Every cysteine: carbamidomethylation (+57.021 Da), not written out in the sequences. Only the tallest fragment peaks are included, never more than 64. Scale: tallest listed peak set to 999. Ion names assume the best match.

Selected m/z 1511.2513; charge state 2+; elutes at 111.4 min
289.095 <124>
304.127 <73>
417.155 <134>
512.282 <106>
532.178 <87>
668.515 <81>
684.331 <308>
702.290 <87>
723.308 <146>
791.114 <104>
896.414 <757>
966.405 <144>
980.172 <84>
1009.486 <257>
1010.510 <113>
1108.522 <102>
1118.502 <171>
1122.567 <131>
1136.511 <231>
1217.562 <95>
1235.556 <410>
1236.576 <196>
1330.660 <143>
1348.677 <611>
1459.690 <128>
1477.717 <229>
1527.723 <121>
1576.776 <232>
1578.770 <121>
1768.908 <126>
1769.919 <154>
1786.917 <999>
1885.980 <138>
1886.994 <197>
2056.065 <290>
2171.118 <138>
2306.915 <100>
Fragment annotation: [(512.282, "y4"), (684.331, "y6 +GD"), (896.414, "y8 +PD"), (1009.486, "y9 +L"), (1122.567, "y10 +I"), (1348.677, "y12 +PE"), (1477.717, "y13 +E"), (1576.776, "y14 +V"), (1786.917, "y16 +PI"), (1885.980, "y17 +V"), (2056.065, "y19 +GI"), (2171.118, "y20 +N[Deamidated]"), (723.308, "b6"), (966.405, "b8 +QN[Deamidated]"), (1136.511, "b10 +GI"), (1235.556, "b11 +V"), (1330.660, "y12-H2O"), (1459.690, "y13-H2O"), (1768.908, "y16-H2O"), (1769.919, "y16-NH3"), (304.127, "b3-H2O"), (1118.502, "b10-H2O"), (1217.562, "b11-H2O"), (1527.723, "b14-NH3"), (289.095, "CQ internal"), (417.155, "CQQ internal"), (532.178, "CQQN[Deamidated] internal"), (1886.994, "y17 isotope")]
Best match: YASICQQN[Deamidated]GIVPIVEPEILPDGDHDLK (confidence 0.98)
Elemental formula: C133H209N33O45S
Theoretical neutral mass: 3020.4801 Da
Precursor error: +2.6 ppm
Share of listed intensity explained: 87%
Cleavages seen: 13 of 26
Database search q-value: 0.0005
Precursor neutral mass: 3020.488 Da
Order not shown by the fragments: Y1-Q6, G9-I10, P12-I13, P16-E17, P20-D21, G22-D23, H24-K27

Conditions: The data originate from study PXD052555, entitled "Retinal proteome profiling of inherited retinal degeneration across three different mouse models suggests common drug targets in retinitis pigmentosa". Sampled organism(s): Mus musculus. The sample: material: retina; genotype: Pde6b rd10 homozygous; health: retinitis pigmentosa model; time: postnatal day 38; setting: dark rearing to postnatal day 28, then cyclic light rearing for 9 days; sex: female. Digestion: trypsin. Instrument: Q Exactive (fragmentation by HCD).